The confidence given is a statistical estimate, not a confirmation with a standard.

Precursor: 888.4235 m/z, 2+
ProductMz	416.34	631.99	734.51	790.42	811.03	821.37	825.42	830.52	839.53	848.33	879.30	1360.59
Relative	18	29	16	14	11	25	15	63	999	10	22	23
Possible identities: {"[TMT6plex]-ADS[Phospho]RSESPTC[Carbamidomethyl]K[TMT6plex]": "40%", "[TMT6plex]-ADSRS[Phospho]ESPTC[Carbamidomethyl]K[TMT6plex]": "40%", "[TMT6plex]-ADSRSES[Phospho]PTC[Carbamidomethyl]K[TMT6plex]": "5%"}
Protein's organism: Mus musculus
Peak annotations (top candidate): 734.51 is y4, 821.37 is y5, 1360.59 is y9, 416.34 is b2, 631.99 is y9-H3PO4 2+, 839.53 is p-H3PO4 2+, 879.30 is p-H2O 2+

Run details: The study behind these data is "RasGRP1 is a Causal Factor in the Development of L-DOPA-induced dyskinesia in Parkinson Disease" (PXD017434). organism=Mus musculus. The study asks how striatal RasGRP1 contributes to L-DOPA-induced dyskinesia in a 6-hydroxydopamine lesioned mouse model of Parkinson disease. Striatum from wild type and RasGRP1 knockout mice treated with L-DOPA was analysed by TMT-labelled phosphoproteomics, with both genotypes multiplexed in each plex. Experimental condition: material: striatum; treatment: L-DOPA; extract: phosphopeptide enrichment (Fe-NTA). The proteins had been digested by trypsin. These are CID spectra acquired on Orbitrap Fusion. Expect fragment mass errors of up to 0.5 m/z.